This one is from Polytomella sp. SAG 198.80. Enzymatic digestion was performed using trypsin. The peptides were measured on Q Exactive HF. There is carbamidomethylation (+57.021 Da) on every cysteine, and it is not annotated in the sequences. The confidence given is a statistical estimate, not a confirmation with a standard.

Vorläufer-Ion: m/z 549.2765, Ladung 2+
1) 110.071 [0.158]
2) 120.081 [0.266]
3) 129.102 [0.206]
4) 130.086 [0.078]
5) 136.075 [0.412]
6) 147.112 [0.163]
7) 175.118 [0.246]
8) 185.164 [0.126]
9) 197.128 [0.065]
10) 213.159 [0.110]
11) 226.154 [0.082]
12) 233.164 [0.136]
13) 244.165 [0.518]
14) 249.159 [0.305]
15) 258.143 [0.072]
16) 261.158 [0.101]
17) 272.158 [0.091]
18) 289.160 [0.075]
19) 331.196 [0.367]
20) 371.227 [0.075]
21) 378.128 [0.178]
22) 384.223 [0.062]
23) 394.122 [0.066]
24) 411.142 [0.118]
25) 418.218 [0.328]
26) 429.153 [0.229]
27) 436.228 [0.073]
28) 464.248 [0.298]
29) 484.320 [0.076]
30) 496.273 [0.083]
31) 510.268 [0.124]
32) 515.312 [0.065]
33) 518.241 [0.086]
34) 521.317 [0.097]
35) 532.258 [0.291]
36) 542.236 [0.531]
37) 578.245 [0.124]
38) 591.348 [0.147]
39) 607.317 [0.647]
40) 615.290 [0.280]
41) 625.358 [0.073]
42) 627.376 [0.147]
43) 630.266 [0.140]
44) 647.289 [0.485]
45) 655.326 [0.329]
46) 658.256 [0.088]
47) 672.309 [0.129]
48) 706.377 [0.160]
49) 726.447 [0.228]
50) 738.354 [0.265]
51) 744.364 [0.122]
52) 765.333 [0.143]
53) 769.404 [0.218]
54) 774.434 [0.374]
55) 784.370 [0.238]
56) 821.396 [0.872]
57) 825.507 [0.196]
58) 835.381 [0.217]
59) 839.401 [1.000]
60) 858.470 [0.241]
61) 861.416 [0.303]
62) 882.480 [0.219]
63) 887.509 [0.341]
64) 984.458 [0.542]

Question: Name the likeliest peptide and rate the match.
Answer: LYDDFISPK (very high, 99%)

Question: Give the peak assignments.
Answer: 120.08 immonium F, 129.10 y1-H2O, 130.09 y1-NH3, 136.08 immonium Y, 147.11 y1, 226.15 y2-H2O, 244.17 y2, 249.16 a2, 331.20 y3, 378.13 DDF internal, 394.12 YDD internal, 591.35 y5, 706.38 y6, 821.40 y7, 984.46 y8
Further peaks fit a co-eluting peptide: YPTMPFSTR (2+), giving 175.12 y1, 510.27 y4, 607.32 y5, 738.35 y6, 839.40 y7